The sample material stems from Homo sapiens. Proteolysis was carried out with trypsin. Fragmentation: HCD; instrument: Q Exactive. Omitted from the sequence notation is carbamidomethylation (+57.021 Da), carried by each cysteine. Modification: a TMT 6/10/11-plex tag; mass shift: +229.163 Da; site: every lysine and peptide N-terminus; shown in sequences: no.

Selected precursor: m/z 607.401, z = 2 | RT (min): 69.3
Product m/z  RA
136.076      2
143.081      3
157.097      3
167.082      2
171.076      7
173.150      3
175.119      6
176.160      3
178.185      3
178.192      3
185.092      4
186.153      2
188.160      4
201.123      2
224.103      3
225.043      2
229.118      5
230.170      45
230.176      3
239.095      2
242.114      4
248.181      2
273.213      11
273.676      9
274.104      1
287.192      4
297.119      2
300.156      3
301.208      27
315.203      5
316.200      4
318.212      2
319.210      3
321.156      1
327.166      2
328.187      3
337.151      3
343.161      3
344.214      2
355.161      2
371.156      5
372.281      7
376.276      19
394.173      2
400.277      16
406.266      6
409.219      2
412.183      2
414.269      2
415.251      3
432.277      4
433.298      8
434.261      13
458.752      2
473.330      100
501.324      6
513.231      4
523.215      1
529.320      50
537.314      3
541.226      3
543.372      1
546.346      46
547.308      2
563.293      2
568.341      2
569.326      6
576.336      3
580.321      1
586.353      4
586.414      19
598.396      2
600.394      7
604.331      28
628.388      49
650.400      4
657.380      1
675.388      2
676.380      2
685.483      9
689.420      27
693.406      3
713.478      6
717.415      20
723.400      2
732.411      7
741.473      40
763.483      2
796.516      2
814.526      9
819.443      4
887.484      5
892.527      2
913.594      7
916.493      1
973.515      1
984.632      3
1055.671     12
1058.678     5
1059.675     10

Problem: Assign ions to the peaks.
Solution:
mz,ion
376.276,y1+ +K
473.330,y2+ +P
586.414,y3+ +L
685.483,y4+ +V
814.526,y5+ +E
913.594,y6+ +V
301.208,b1+ +A
400.277,b2+ +V
529.320,b3+ +E
628.388,b4+ +V
741.473,b5+ +L
796.516,y5-H2O+
273.213,a1+
372.281,a2+
501.324,a3+
600.394,a4+
713.478,a5+
598.396,precursor-H2O++
201.123,internal VE-CO
229.118,internal VE
328.187,internal VEV
230.170,whole tag

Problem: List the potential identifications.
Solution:
- AVEVLPK - very strong, 99%

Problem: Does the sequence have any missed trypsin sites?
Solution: It has none.

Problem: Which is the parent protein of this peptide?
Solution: Gelsolin (GSN, P06396), residues 578 to 584.

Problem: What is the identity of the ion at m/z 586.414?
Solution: The m/z 586.414 peak is y3+, meaning the last 3 residues (LPK), charge 1+.

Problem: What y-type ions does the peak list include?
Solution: y1, y2, y3, y4, y5 and y6.